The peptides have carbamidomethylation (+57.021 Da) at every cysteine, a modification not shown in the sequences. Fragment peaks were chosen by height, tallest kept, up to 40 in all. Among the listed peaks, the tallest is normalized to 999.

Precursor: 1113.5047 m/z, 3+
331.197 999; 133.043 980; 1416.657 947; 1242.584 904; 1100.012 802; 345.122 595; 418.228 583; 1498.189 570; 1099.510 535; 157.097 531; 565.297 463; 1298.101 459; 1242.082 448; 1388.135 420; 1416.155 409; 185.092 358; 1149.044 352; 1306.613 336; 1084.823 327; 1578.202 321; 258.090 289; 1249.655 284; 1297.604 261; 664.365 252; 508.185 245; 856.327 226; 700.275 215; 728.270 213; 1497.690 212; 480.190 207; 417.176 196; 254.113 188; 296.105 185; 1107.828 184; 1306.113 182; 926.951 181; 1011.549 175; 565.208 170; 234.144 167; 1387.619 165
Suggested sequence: SPCYGYQWVSEEHEEAHHTAYLVFSPSK
Confidence: 0.99
Alternatives: none
Mass error: +4.4 ppm
Explained intensity: 88%
Bond coverage: 16 of 27
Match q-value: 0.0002
Protein match: Alpha-2-macroglobulin (A2M, P01023)
Residues: 429-456
Protein's organism: Homo sapiens
Order taken from the database: S1-P2, S10-E12, H13-H17, H18-T19, A20-L22, S27-K28
Marked peaks: 234.144: y_2; 331.197: y_3; 418.228: y_4; 565.297: y_5; 664.365: y_6; 1011.549: y_9; 1249.655: y_11; 926.951: y_16^2; 1099.510: y_19^2; 1149.044: y_20^2; 1242.082: y_21^2; 1306.113: y_22^2; 1416.155: y_24^2; 1497.690: y_25^2; 185.092: b_2; 345.122: b_3; 508.185: b_4; 565.208: b_5; 728.270: b_6; 856.327: b_7; 1297.604: y_22-17^2; 157.097: a_2; 480.190: a_4; 700.275: a_6; 1107.828: prec-17^3; 258.090: internal-PC; 133.043: immonium C(cam); 1100.012: y_19^2 13C; 1242.584: y_21^2 13C; 1298.101: y_22-17^2 13C; 1306.613: y_22^2 13C; 1416.657: y_24^2 13C; 1498.189: y_25^2 13C

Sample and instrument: The study covers Homo sapiens and Mycobacterium tuberculosis H37Rv. The sample: material: exhaled breath condensate; extract: total protein, trypsin digest. Proteolysis was carried out with trypsin. Acquisition was done on Q Exactive HF-X.